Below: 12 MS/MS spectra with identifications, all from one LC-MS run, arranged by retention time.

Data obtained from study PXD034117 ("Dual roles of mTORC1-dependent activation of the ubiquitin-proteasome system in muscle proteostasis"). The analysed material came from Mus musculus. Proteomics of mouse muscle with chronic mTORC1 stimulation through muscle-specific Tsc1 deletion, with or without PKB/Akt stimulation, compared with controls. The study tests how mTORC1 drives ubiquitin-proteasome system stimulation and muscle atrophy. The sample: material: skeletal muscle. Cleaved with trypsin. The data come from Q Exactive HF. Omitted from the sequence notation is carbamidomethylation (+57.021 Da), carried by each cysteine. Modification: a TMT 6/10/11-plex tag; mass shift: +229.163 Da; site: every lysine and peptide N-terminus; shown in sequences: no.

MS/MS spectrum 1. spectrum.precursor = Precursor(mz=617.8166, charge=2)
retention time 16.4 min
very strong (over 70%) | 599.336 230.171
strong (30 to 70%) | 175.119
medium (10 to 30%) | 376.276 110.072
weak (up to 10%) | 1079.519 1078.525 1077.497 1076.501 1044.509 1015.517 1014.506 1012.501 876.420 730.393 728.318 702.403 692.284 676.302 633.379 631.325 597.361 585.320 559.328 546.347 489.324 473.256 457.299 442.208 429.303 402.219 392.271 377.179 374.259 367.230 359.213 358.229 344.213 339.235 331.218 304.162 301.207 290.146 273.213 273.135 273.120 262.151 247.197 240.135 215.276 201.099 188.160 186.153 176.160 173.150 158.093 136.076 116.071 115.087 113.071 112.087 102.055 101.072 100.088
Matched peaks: immonium E 102.055 | immonium R-NH3 112.087 | y1-NH3 158.093 | y1 175.119 | tag ion 230.171 | y2 304.162 | a1 331.218 | b1 359.213 | b3 559.328 | y6 676.302 | a5 702.403 | b5 730.393 | y8 876.420
Match: EVTGNNSER
Reliability: 90%
Monoisotopic mass: 1233.6152 Da
From protein: FERM domain-containing protein 8 (Frmd8, Q3UFK8)
Residues the ladder does not order: V2-T3, G4-N5, N6-S7

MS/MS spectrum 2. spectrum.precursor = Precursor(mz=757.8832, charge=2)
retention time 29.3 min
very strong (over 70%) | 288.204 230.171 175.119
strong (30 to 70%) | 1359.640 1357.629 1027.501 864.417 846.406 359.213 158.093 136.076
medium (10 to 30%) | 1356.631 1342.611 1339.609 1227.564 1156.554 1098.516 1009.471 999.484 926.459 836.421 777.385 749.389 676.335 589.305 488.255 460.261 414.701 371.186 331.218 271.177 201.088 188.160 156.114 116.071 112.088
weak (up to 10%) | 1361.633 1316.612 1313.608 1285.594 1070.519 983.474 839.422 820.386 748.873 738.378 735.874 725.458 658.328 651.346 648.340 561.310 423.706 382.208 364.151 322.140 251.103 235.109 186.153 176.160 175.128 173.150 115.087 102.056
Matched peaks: immonium E 102.056 | immonium R-NH3 112.088 | immonium Y 136.076 | y1-NH3 158.093 | y1 175.119 | internal AE 201.088 | tag ion 230.171 | internal YA 235.109 | internal SY 251.103 | y2-NH3 271.177 | y2 288.204 | internal SYA 322.140 | a1 331.218 | b1 359.213 | internal YAE 364.151 | a2 460.261 | b2 488.255 | a3 561.310 | b3 589.305 | a4 648.340 | y5 651.346 | b4-H2O 658.328 | b4 676.335 | y6 738.378 | parent-H2O++ 748.873 | a5 749.389 | b5 777.385 | a6 836.421 | y7 839.422 | b6-H2O 846.406 | b6 864.417 | y8 926.459 | b7-H2O 1009.471 | y9 1027.501 | a8 1070.519 | b8 1098.516 | y10 1156.554 | b9 1227.564
Match: EETSTSYAELR
Reliability: 99%
Monoisotopic mass: 1513.7463 Da
From protein: Titin (Ttn, A2ASS6)
Residues the ladder does not order: Y7-A8

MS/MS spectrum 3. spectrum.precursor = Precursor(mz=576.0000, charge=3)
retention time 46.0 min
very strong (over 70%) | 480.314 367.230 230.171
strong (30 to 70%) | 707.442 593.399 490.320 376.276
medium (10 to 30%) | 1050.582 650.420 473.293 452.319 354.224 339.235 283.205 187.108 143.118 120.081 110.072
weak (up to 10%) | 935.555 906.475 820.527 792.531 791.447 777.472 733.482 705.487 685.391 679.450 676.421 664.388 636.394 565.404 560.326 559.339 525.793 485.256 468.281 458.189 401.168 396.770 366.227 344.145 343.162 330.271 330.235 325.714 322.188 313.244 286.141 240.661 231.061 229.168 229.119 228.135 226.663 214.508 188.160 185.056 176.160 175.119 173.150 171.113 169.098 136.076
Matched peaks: immonium H 110.072 | internal IG-CO 143.118 | internal VS-H2O 169.098 | internal IG 171.113 | internal VS 187.108 | internal IGG 228.135 | internal LD 229.119 | tag ion 230.171 | internal DD 231.061 | b2++ 240.661 | internal GLD 286.141 | b4++ 325.714 | a1 339.235 | internal GGLD 343.162 | internal LDD 344.145 | b5++ 354.224 | b1 367.230 | y1 376.276 | internal GLDD 401.168 | a2 452.319 | b7++ 468.281 | y2-NH3 473.293 | b2 480.314 | y2 490.320 | b8++ 525.793 | y3-H2O 559.339 | y3-NH3 560.326 | a3 565.404 | b3 593.399 | b4 650.420 | y4 676.421 | a5 679.450 | b5 707.442 | y5 791.447 | a6 792.531 | b6 820.527 | y6 906.475 | b7 935.555 | b8 1050.582
Match: HLIGGLDDVSNK
Reliability: 90%
Monoisotopic mass: 1724.9827 Da
From protein: cGMP-dependent protein kinase 1 (Prkg1, P0C605)
Residues the ladder does not order: V9-S10

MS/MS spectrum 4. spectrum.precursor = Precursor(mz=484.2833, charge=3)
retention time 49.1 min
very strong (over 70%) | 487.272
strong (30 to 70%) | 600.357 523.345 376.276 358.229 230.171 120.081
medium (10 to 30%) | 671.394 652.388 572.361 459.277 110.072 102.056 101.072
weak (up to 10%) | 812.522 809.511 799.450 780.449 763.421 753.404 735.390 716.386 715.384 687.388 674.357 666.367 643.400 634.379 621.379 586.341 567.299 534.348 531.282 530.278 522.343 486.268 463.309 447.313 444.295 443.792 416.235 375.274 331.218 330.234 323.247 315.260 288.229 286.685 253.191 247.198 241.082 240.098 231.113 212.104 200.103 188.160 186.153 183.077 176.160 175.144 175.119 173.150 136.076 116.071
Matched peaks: immonium Q 101.072 | immonium E 102.056 | immonium F 120.081 | internal AQ 200.103 | tag ion 230.171 | a1 330.234 | b1 358.229 | y1 376.276 | a2 459.277 | b2 487.272 | y2 523.345 | a3 572.361 | b3 600.357 | y3-H2O 634.379 | a4 643.400 | y3 652.388 | b4 671.394 | y4-NH3 763.421 | y4 780.449 | b5 799.450
Match: QEIAQEFK
Reliability: 99%
Monoisotopic mass: 1449.8233 Da
From protein: Annexin A5 (Anxa5, P48036)
Residues the ladder does not order: none

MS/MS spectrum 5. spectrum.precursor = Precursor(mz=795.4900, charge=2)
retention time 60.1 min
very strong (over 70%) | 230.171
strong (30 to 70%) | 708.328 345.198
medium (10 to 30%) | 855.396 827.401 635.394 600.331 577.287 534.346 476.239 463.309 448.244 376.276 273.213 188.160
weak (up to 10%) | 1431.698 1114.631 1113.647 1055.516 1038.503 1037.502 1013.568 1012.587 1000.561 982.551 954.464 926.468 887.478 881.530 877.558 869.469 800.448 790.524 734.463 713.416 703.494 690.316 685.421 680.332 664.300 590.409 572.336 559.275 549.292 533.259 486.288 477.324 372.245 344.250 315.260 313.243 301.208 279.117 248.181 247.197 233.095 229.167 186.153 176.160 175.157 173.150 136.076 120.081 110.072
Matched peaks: tag ion 230.171 | a1 273.213 | b1 301.208 | a2 344.250 | b2 372.245 | y1 376.276 | y2 477.324 | b3 486.288 | a4 572.336 | y3 590.409 | b4 600.331 | a5 685.421 | y4 703.494 | b5 713.416 | y5 790.524 | b6 800.448 | b7-H2O 869.469 | y6 877.558 | b7 887.478 | b8-H2O 982.551 | b8 1000.561 | b9 1113.647
Match: AANNISSLLTK
Reliability: 99%
Monoisotopic mass: 1588.9554 Da
From protein: tRNA (guanine(6)-N(2))-methyltransferase THUMP3 (Thumpd3, P97770)
Residues the ladder does not order: none

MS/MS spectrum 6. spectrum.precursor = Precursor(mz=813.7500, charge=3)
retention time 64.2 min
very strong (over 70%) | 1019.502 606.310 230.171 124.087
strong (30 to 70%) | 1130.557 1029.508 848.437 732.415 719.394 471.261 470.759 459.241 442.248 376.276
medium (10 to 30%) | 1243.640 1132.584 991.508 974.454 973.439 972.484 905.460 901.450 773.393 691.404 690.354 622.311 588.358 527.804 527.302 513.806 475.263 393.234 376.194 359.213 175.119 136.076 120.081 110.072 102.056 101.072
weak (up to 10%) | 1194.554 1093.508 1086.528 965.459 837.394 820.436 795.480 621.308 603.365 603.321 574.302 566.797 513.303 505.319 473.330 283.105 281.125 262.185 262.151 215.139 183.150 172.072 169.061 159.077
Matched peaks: immonium Q 101.072 | immonium E 102.056 | immonium F 120.081 | y1 175.119 | tag ion 230.171 | y2 262.151 | y3 376.194 | b3 459.241 | y4 475.263 | y5 603.321 | b4 606.310 | y6 690.354 | b5 719.394 | y7-CH4SO 773.393 | y7 837.394 | b6 848.437 | y8-CH4SO 901.450 | b7 905.460 | y9-CH4SO 972.484 | a8 991.508 | b8 1019.502 | y10-CH4SO 1029.508 | y10 1093.508 | y11-CH4SO 1130.557 | b9 1132.584 | y11 1194.554 | y12-CH4SO 1243.640
Match: GGDFLEGNIITGAQM[+15.9949]SQVNSR
Reliability: 99%
Monoisotopic mass: 2438.2063 Da
Residues the ladder does not order: G1-D3, G12-Q14

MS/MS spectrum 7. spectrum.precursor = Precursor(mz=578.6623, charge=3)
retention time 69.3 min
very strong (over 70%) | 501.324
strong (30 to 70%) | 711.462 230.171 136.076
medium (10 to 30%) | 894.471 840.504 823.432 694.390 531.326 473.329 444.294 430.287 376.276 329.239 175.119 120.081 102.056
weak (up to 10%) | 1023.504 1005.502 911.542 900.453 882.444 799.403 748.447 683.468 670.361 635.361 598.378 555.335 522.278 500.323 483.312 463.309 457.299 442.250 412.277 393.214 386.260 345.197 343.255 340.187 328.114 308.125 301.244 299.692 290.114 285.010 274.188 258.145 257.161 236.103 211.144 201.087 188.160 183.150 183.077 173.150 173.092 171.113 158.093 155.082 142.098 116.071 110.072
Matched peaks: immonium E 102.056 | immonium Y 136.076 | internal TA-H2O 155.082 | y1-NH3 158.093 | internal GL 171.113 | internal TA 173.092 | y1 175.119 | internal EA-H2O 183.077 | internal PL-CO 183.150 | internal EA 201.087 | internal PL 211.144 | tag ion 230.171 | y2-NH3 257.161 | internal SGL 258.145 | y2 274.188 | internal YSG-H2O 290.114 | a1 301.244 | internal YSG 308.125 | b1 329.239 | internal PLE 340.187 | b2-H2O 412.277 | b2 430.287 | y4 444.294 | a3 473.329 | b3-H2O 483.312 | b3 501.324 | y5 531.326 | b4 598.378 | a5 683.468 | y6 694.390 | b5 711.462 | y7 823.432 | b6 840.504 | y8 894.471 | b7 911.542 | y9-H2O 1005.502 | y9 1023.504
Match: VTAPLEAEYSGLVR
Reliability: 99%
Monoisotopic mass: 1732.9562 Da
From protein: Integrin alpha-5 (Itga5, P11688)
Residues the ladder does not order: G11-L12

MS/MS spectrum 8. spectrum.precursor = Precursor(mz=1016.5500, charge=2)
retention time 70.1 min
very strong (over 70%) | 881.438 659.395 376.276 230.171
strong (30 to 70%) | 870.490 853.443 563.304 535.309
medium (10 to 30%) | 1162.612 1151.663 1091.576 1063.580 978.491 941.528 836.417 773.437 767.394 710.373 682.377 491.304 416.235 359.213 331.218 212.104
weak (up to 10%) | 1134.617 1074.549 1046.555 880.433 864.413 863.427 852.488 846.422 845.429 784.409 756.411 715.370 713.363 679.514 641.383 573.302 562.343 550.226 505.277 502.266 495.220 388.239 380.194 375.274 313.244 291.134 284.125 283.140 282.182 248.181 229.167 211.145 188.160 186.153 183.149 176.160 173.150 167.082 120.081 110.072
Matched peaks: immonium F 120.081 | internal PL-CO 183.149 | internal PL 211.145 | internal NP 212.104 | tag ion 230.171 | internal PLA 282.182 | internal APN 283.140 | internal PAD 284.125 | a1 331.218 | b1 359.213 | y1 376.276 | internal APNP 380.194 | a2 388.239 | b2 416.235 | y2 491.304 | internal PNPAD 495.220 | a3 535.309 | y3 562.343 | b3 563.304 | y4-H2O 641.383 | y4 659.395 | a4 682.377 | b4 710.373 | y5-NH3 756.411 | b5 767.394 | y5 773.437 | a6 853.443 | b6-H2O 863.427 | b6-NH3 864.413 | y6 870.490 | b6 881.438 | y7 941.528 | b7 978.491 | a8 1063.580 | b8-NH3 1074.549 | b8 1091.576 | a9 1134.617 | y9 1151.663 | b9 1162.612
Match: EGFFGNPLAPNPADK
Reliability: 99%
Monoisotopic mass: 2031.0831 Da
From protein: Laminin subunit gamma-1 (Lamc1, P02468)
Residues the ladder does not order: none

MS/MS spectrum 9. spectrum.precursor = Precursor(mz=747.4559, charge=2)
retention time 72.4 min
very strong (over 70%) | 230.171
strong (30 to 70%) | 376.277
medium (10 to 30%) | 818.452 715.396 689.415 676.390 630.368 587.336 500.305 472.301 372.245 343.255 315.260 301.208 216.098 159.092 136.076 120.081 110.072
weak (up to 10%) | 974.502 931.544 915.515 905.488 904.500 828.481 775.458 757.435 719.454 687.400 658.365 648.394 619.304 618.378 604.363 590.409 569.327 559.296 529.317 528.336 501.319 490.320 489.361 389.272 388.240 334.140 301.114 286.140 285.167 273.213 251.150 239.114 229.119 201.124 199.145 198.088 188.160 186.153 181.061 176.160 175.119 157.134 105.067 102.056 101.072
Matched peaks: immonium E 102.056 | immonium F 120.081 | tag ion 230.171 | a1 315.260 | internal EGF 334.140 | b1 343.255 | y1 376.277 | b2 472.301 | y2 489.361 | b3 529.317 | y3 590.409 | a4 648.394 | b4 676.390 | y4 719.454 | b5 775.458 | b6 904.500
Match: IEGFVETLK
Reliability: 99%
Monoisotopic mass: 1492.8907 Da
From protein: Translation initiation factor eIF2B subunit beta (Eif2b2, Q99LD9)
Residues the ladder does not order: none
Likely interfering peptide: ASIESTSSYTLLVVGNVNR [z=3] - y1 175.119 | b2 388.240 | y5 559.296 | b4 630.368 | y6 658.365 | y7 757.435 | b6 818.452

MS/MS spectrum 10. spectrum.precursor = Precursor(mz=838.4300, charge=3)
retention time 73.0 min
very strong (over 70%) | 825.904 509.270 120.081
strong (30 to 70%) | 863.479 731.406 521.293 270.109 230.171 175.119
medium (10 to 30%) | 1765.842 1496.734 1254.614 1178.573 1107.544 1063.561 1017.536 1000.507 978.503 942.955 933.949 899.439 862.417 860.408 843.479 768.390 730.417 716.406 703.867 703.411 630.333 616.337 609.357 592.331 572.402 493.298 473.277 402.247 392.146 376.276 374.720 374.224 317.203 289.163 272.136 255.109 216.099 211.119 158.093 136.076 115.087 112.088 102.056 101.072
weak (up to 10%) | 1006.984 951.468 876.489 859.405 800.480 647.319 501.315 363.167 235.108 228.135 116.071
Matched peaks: immonium Q 101.072 | immonium E 102.056 | immonium R-NH3 112.088 | immonium F 120.081 | y1-NH3 158.093 | y1 175.119 | internal SQ 216.099 | internal QV 228.135 | tag ion 230.171 | internal FS 235.108 | internal PGD 270.109 | y2-NH3 272.136 | y2 289.163 | b1 317.203 | internal FSQ 363.167 | b2 374.224 | b5++ 374.720 | internal FED 392.146 | y3 402.247 | a3 493.298 | y4 501.315 | b8++ 509.270 | b3 521.293 | b4 592.331 | b10++ 630.333 | b11++ 703.867 | y6 716.406 | b5-H2O 730.417 | b5-NH3 731.406 | b12++ 768.390 | b13++ 825.904 | y7 863.479 | b14++ 899.439 | b15-H2O++ 933.949 | b15++ 942.955 | y8 978.503 | b8-NH3 1000.507 | b16++ 1006.984 | b8 1017.536 | y9 1107.544 | y10 1254.614 | y12 1496.734 | y15 1765.842
Match: SGFARPGDLEFEDFSQVINR
Reliability: 99%
Monoisotopic mass: 2512.2549 Da
From protein: Cdc42-interacting protein 4 (Trip10, Q8CJ53)
Residues the ladder does not order: P6-D8, L9-E10

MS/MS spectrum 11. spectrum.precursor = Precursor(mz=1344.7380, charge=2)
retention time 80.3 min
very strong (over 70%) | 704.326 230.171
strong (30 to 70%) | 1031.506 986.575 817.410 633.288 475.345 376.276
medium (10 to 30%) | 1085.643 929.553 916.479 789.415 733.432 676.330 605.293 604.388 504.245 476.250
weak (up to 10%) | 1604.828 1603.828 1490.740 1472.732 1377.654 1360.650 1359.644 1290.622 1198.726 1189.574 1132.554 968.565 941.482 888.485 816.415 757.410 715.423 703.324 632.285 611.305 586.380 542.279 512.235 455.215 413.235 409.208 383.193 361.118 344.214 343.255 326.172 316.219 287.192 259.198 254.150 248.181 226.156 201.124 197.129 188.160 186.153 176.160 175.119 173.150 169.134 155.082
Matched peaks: internal GP 155.082 | internal PV-CO 169.134 | internal PV 197.129 | internal SL 201.124 | tag ion 230.171 | internal VGP 254.150 | a1 259.198 | b1 287.192 | a2 316.219 | internal PVE 326.172 | b2 344.214 | internal CEA 361.118 | y1 376.276 | internal GPVE 383.193 | internal PVEE 455.215 | y2 475.345 | a3 476.250 | b3 504.245 | y3-H2O 586.380 | y3 604.388 | a4 605.293 | b4 633.288 | a5 676.330 | b5 704.326 | y4-H2O 715.423 | y4 733.432 | a6 789.415 | b6 817.410 | a7 888.485 | b7 916.479 | y6 929.553 | y7-H2O 968.565 | y7 986.575 | b8 1031.506 | y8 1085.643 | b9 1132.554 | b10 1189.574 | y9 1198.726 | b11 1290.622 | b12-H2O 1359.644 | b12-H2O M+1 1360.650 | b12 1377.654 | b13-H2O 1472.732 | b13 1490.740 | b14 1603.828 | b14 M+1 1604.828
Match: GGCEAIVDTGTSLLVGPVEEVK
Reliability: 99%
Monoisotopic mass: 2687.4457 Da
Residues the ladder does not order: P17-V18

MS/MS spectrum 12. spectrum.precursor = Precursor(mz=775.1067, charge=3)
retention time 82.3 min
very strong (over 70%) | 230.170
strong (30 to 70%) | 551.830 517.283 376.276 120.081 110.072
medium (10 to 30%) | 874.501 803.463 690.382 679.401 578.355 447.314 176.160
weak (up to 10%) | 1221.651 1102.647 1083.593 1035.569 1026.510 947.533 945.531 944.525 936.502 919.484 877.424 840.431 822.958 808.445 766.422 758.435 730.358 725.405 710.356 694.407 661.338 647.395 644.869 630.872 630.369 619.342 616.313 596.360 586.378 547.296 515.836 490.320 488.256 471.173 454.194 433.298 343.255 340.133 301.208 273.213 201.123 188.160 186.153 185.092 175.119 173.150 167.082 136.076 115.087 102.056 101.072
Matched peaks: immonium Q 101.072 | immonium E 102.056 | tag ion 230.170 | a1 273.213 | b1 301.208 | y1 376.276 | y2 447.314 | b3 517.283 | b6++ 551.830 | y3 578.355 | internal DLK 586.378 | b4 630.369 | b7++ 644.869 | y4 679.401 | b8++ 694.407 | b9++ 758.435 | y5 808.445 | b10++ 822.958 | y6-NH3 919.484 | y6 936.502 | y7 1035.569 | b6 1102.647 | y8 1221.651
Match: ATDLKDWVQETMAK
Reliability: 99%
Monoisotopic mass: 2322.2862 Da
From protein: Haptoglobin (Hp, Q61646)
Residues the ladder does not order: T2-D3, K5-D6